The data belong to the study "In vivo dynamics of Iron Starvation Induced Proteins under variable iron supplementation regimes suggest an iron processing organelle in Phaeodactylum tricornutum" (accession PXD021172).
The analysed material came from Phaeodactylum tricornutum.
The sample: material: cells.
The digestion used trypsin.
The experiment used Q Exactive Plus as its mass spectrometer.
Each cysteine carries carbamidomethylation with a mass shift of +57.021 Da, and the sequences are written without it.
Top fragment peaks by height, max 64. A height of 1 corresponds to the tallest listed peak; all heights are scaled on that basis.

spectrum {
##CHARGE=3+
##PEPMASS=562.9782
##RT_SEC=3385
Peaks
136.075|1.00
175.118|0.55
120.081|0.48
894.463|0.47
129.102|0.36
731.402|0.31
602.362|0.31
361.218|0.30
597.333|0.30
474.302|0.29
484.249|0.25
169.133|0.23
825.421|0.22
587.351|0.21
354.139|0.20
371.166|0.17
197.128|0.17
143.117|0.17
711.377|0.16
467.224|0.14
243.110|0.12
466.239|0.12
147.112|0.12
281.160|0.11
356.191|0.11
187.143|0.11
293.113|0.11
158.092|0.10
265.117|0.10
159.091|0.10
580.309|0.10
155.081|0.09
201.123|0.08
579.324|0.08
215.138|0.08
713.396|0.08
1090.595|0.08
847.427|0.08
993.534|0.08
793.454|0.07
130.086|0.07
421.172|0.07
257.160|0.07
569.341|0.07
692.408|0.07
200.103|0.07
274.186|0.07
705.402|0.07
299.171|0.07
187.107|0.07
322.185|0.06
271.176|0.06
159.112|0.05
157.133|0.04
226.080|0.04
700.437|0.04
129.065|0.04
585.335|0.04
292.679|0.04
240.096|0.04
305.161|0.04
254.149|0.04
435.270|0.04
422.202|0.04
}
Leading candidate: QNQLLPVYEQISVR
Estimated confidence: 0.99
Runners-up: none found
Molecular formula: C75H123N21O23
Theoretical neutral mass: 1685.9101 Da
Mass error: +1.6 ppm
Intensity explained: 68%
Backbone bonds with an ion: 12 of 13
Protein match: Biotin carboxylase (ACC2, B7GEB5)
Protein positions: 2105-2118
Taxon: Phaeodactylum tricornutum
Measured neutral mass: 1685.913 Da
Order not shown by the fragments: Q1-N2
Peak labels: 136.075 [immonium Y], 175.118 [y1], 894.463 [y7], 731.402 [y6], 602.362 [y5], 361.218 [y3], 597.333 [b5], 474.302 [y4], 484.249 [b4], 169.133 [int(PV-CO)], 354.139 [b3-NH3], 371.166 [b3], 197.128 [int(PV)], 467.224 [b4-NH3], 243.110 [b2], 466.239 [b4-H2O], 356.191 [int(NQL)], 293.113 [int(YE)], 158.092 [y1-NH3], 265.117 [int(YE-CO)], 580.309 [b5-NH3], 201.123 [int(IS)], 579.324 [b5-H2O], 713.396 [y6-H2O], 1090.595 [y9], 993.534 [y8], 793.454 [b7], 421.172 [int(YEQ)], 257.160 [y2-NH3], 569.341 [a5], 274.186 [y2], 187.107 [int(SV)], 159.112 [int(SV-CO)], 226.080 [b2-NH3], 585.335 [y5-NH3], 292.679 [y5-H2O²⁺]